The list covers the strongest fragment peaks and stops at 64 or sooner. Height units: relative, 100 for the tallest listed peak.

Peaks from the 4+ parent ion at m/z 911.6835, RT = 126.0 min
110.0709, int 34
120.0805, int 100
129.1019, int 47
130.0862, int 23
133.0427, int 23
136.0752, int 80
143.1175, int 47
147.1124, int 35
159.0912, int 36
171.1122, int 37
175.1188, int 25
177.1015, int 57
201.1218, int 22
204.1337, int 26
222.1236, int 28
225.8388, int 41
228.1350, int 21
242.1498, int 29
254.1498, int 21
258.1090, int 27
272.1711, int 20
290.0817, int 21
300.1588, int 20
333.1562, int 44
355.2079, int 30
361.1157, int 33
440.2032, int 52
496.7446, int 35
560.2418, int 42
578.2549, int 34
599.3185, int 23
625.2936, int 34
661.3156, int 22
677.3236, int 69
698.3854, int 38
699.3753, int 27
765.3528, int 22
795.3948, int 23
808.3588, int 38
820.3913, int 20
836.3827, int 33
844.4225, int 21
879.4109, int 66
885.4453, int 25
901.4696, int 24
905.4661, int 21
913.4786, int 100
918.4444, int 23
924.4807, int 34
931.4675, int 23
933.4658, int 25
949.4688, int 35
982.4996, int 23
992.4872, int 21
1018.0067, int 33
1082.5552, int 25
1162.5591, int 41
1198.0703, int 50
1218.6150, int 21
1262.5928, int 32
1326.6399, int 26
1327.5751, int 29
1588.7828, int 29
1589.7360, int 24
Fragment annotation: F immonium 120.0805, Y immonium 136.0752, b6 677.3236, b8 879.4109, a1 177.1015, y21 2+ 1198.0703, y1-H2O 129.1019, internal AV-CO 143.1175, b2 333.1562, b5-H2O 560.2418, y20 2+ 1162.5591, b7 808.3588, internal AV 171.1122, y1 147.1124, H immonium 110.0709, b5 578.2549, internal EAC(+57.02) 361.1157, y18 2+ 1018.0067, y22 2+ 1262.5928, y3 355.2079, internal LQ 242.1498, y14 1588.7828, internal QE 258.1090, y23 2+ 1326.6399, y19 2+ 1082.5552, y17 2+ 982.4996, y1-NH3 130.0862, C(cam) immonium 133.0427, y2-NH3 201.1218, y15 2+ 844.4225, internal C(+57.02)E 290.0817, internal NL 228.1350, b9 992.4872
Best candidate: (+57.02)-FQSSAVMALQEAC(+57.02)EAYLVGLFEDTNLC(+57.02)AIHAK (confidence 0.65)
Neutral mass: 3642.705 Da

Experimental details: Species: Homo sapiens. Sample conditions: strain: Expi293F; material: purified recombinant PBAF complex bound to acetylated nucleosome; treatment: DSS cross-linking with ADP-BeF3. The protease here was trypsin. Note that the data were acquired on Q Exactive with HCD fragmentation.